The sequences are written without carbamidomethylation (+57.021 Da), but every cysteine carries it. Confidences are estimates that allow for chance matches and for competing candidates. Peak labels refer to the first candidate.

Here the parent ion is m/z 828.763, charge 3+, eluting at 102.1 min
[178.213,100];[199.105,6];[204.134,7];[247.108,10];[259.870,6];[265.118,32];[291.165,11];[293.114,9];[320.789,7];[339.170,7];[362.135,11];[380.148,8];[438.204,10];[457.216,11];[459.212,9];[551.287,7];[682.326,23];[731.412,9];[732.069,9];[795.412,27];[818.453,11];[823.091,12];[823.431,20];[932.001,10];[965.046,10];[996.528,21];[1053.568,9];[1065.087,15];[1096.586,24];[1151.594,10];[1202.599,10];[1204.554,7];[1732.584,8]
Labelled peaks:
- 265.118: a(2)
- 795.412: y(7)
- 1096.586: y(18) 2+
- 682.326: y(6)
- 996.528: y(16) 2+
- 823.431: parent-NH3 3+ isotope
- 823.091: parent-NH3 3+
- 362.135: b(3)-H2O
- 291.165: y(3)
- 1202.599: b(10)-H2O
- 932.001: y(15) 2+
- 1151.594: y(9)
- 438.204: y(4)
- 293.114: b(2)
- 459.212: SLEE internal
- 731.412: y(7)-CH4SO
- 380.148: b(3)
- 551.287: y(5)
- 204.134: y(2)
Hits:
1. EYSLEEVKELLNK(gg)LMLM(ox)SGK	very strong
Chemical formula: C108H182N26O36S2
Intensity explained: 56%
Bonds covered: 11 of 19
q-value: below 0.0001
Neutral mass: 2483.267 Da
Order not shown by the fragments: E1-Y2, E6-L11, N12-K13, G19-K20

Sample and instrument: The sample analysed here came from Homo sapiens. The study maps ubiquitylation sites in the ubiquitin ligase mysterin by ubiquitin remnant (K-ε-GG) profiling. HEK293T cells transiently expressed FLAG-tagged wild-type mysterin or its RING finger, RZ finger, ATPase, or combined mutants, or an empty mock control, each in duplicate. Experimental condition: strain: HEK293T; material: cells; genotype: mysterin wild type overexpression; extract: K-ε-GG ubiquitin remnant peptide enrichment. Proteolysis was carried out with trypsin. Instrument: Orbitrap Fusion Lumos, HCD.